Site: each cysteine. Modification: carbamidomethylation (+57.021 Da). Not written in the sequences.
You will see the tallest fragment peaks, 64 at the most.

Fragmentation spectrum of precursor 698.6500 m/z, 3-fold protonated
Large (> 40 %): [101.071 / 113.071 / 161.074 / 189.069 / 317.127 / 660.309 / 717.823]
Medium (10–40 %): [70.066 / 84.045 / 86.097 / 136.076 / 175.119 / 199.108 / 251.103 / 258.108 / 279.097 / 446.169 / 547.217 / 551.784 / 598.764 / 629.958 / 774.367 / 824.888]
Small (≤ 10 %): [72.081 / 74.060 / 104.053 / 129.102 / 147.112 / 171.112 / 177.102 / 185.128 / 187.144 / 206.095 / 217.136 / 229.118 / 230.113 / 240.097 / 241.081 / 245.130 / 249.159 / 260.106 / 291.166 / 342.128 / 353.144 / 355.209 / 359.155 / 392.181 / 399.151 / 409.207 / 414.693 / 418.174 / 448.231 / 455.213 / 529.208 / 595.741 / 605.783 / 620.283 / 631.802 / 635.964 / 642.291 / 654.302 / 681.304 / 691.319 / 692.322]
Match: GMQETLDGCPPRPGYGSSGK
Assignment confidence: 0.90
Elemental formula: C86H136N26O31S2 | Monoisotopic mass: 2092.9306 Da | Explained intensity: 63% | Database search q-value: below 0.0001 | Protein match: Argonaute (CNAG_04609, J9VW13) | Species: Cryptococcus neoformans | Precursor neutral mass: 2092.928 Da | Order not shown by the fragments: G1-M2, D7-G8, P10-S17, S18-G19
Ions assigned: 101.071 (imm(Q)), 161.074 (a2), 189.069 (b2), 717.823 (y14²⁺), 317.127 (b3), 258.108 (int QE), 551.784 (y11²⁺), 446.169 (b4), 86.097 (imm(L/I)), 774.367 (y15²⁺), 547.217 (b5), 70.066 (imm(P)), 84.045 (imm(E-H2O)), 824.888 (y16²⁺), 136.076 (imm(Y)), 129.102 (y1-H2O), 418.174 (a4), 359.155 (int QET), 147.112 (y1), 230.113 (int QE-CO), 260.106 (int MQ), 642.291 (b6-H2O), 104.053 (imm(M)), 529.208 (b5-H2O), 291.166 (y3), 240.097 (int QE-H2O), 229.118 (int LD), 635.964 (y18³⁺), 74.060 (y1²⁺), 631.802 (y12²⁺)

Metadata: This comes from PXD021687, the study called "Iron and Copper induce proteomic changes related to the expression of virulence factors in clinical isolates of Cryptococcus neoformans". Species of origin: Cryptococcus neoformans VNI. The protease used was trypsin. Note that the instrument was Q Exactive HF.